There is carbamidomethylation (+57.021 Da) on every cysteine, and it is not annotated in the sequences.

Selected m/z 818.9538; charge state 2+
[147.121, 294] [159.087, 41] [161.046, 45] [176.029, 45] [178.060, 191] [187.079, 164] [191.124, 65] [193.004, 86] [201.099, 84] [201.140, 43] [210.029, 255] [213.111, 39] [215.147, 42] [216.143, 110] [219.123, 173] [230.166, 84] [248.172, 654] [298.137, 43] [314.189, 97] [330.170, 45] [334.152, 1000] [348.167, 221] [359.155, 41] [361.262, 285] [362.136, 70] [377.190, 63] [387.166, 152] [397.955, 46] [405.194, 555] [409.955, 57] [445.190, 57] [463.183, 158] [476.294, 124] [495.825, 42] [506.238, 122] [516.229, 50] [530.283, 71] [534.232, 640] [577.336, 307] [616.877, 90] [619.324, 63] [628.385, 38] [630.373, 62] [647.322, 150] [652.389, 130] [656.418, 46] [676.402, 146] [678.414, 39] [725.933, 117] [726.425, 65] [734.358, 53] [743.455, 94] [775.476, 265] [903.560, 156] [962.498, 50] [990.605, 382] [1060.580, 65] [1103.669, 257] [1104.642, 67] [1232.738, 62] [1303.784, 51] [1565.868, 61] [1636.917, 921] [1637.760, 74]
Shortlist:
* ADFAEISKVVTDLTK [very high]
Modifications: none
Chemical formula: C73H121N17O25
Calculated mass: 1635.8720 Da
Mass error: +12.9 ppm
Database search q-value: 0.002
Source protein: Albumin (ALB, P49822)
Protein's organism: Canis lupus
Measured neutral mass: 1635.893 Da
Peak labels:
[147.121, 294][y1] [159.087, 41][n/a] [161.046, 45][n/a] [176.029, 45][n/a] [178.060, 191][n/a] [187.079, 164][b2] [191.124, 65][n/a] [193.004, 86][n/a] [201.099, 84][n/a] [201.140, 43][n/a] [210.029, 255][n/a] [213.111, 39][n/a] [215.147, 42][LT internal] [216.143, 110][SK internal] [219.123, 173][n/a] [230.166, 84][n/a] [248.172, 654][y2] [298.137, 43][n/a] [314.189, 97][n/a] [330.170, 45][EIS internal] [334.152, 1000][b3] [348.167, 221][FAE internal] [359.155, 41][n/a] [361.262, 285][y3] [362.136, 70][n/a] [377.190, 63][a4] [387.166, 152][b4-H2O] [397.955, 46][n/a] [405.194, 555][b4] [409.955, 57][n/a] [445.190, 57][n/a] [463.183, 158][n/a] [476.294, 124][y4] [495.825, 42][y9(2+)] [506.238, 122][a5] [516.229, 50][b5-H2O] [530.283, 71][n/a] [534.232, 640][b5] [577.336, 307][y5] [616.877, 90][y11(2+)] [619.324, 63][a6] [628.385, 38][n/a] [630.373, 62][n/a] [647.322, 150][b6] [652.389, 130][y12(2+)] [656.418, 46][n/a] [676.402, 146][y6] [678.414, 39][n/a] [725.933, 117][y13(2+)] [726.425, 65][y13(2+) M+1] [734.358, 53][b7] [743.455, 94][n/a] [775.476, 265][y7] [903.560, 156][y8] [962.498, 50][n/a] [990.605, 382][y9] [1060.580, 65][b10] [1103.669, 257][y10] [1104.642, 67][n/a] [1232.738, 62][y11] [1303.784, 51][y12] [1565.868, 61][y14] [1636.917, 921][precursor] [1637.760, 74][n/a]

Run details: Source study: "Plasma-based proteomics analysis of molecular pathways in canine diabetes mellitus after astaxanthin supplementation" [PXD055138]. The sample was sourced from Canis lupus familiaris. Recorded for this sample: material: blood plasma (pooled within group); health: diabetes mellitus; time: day 0; method: nano-LC C18, positive mode, Q-TOF compact, label-free. Enzyme: trypsin.